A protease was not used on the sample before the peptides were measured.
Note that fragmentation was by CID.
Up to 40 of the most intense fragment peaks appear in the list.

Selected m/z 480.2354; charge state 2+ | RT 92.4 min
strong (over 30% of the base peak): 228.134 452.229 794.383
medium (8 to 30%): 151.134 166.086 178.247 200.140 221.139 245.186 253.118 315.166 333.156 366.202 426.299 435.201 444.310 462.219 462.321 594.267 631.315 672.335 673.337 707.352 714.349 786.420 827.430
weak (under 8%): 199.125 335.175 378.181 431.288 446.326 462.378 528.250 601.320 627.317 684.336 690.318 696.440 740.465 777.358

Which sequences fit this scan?
GAFGFNISF
Probability: 99%

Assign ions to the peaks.
166.086: y1, 253.118: y2, 315.166: internal-NIS, 333.156: b4, 366.202: y3, 462.219: b5-H2O, 594.267: b6, 627.317: y5, 684.336: y6, 707.352: b7, 777.358: b8-NH3, 794.383: b8
Further peaks fit a co-eluting peptide: ALDPMSVLL, 2+, precursor 479.77. Ions: 245.186: y2, 431.288: y4, 528.250: b5, 714.349: b7, 827.430: b8